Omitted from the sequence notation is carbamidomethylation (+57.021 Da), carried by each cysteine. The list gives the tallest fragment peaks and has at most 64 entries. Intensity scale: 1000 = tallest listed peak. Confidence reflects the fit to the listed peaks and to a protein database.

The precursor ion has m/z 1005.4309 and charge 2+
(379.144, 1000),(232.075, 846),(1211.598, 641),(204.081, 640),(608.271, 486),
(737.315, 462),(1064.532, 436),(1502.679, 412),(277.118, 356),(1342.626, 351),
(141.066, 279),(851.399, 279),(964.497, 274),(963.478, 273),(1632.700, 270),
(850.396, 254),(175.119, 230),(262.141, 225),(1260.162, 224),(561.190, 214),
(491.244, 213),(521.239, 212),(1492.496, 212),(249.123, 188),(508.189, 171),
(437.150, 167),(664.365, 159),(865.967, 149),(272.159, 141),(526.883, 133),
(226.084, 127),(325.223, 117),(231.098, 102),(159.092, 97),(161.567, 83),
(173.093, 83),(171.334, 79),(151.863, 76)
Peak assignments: 379.14 is b3, 232.08 is b2, 1211.60 is y10, 204.08 is a2, 608.27 is y5, 737.32 is y6, 1064.53 is y9, 1502.68 is y12, 277.12 is FE internal, 851.40 is y7 M+1, 963.48 is y8, 850.40 is y7, 262.14 is y2, 521.24 is y4, 249.12 is FT internal, 508.19 is b4, 437.15 is FEC internal
Suggested sequence: CAFECMFTLLESCVDK
Chance of being right: 0.99
Calculated monoisotopic mass: 2008.8403 Da
Cleavages seen: 11 of 15
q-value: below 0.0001
Measured neutral mass: 2008.847 Da
Residues whose order the peaks leave open: C1-A2, C5-M6, C13-V14, D15-K16

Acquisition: For digestion, trypsin was used. The experiment used HCD for fragmentation.